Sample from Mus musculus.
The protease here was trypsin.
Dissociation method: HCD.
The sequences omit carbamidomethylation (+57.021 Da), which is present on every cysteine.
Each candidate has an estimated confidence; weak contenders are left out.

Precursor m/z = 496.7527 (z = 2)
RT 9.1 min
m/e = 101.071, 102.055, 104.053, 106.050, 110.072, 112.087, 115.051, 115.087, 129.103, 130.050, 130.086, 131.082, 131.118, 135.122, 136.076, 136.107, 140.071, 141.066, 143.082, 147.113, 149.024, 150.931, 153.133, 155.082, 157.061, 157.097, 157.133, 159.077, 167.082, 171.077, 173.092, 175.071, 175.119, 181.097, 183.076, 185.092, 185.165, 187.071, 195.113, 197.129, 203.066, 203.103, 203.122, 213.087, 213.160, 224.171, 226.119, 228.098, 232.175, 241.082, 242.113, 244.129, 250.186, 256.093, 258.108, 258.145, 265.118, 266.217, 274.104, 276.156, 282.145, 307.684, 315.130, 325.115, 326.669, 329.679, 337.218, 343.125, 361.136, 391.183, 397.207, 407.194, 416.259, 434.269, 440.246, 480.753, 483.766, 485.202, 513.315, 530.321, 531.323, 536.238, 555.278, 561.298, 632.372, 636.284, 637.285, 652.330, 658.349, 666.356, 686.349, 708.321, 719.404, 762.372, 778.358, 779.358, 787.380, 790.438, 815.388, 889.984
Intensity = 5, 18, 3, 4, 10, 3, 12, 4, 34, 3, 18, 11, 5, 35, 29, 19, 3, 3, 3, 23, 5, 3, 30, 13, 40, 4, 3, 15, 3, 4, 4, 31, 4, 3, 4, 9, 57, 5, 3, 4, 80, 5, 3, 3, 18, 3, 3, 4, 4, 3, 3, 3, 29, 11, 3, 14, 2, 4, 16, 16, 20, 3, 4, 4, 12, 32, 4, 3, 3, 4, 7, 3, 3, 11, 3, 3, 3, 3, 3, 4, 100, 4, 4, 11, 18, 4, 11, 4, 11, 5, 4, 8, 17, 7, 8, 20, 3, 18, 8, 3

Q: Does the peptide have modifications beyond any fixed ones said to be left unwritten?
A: Yes, a heavy SILAC label on K10.

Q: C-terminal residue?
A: Lysine, K.

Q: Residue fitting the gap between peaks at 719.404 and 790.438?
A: Observed 71.034, residue mass 71.037, matched to alanine (A).

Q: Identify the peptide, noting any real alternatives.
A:
1) SDASTPPSPK[+6.0201] | 99%

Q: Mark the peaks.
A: y5 at 531.323, b2 at 203.066, y1-H2O at 135.122, a2 at 175.071, y1 at 153.133, y2 at 250.186, PPS internal at 282.145, y1-NH3 at 136.107, y6 at 632.372, y8 at 790.438, y7 at 719.404, b3 at 274.104, y4 at 434.269, b3-H2O at 256.093, y2-H2O at 232.175, y3 at 337.218, b4 at 361.136, b4-H2O at 343.125, y4-H2O at 416.259, y6-H2O^2 at 307.684, y5-H2O at 513.315

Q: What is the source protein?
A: Calnexin (Canx, P35564), residues 49 to 58.

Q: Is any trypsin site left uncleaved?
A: Zero.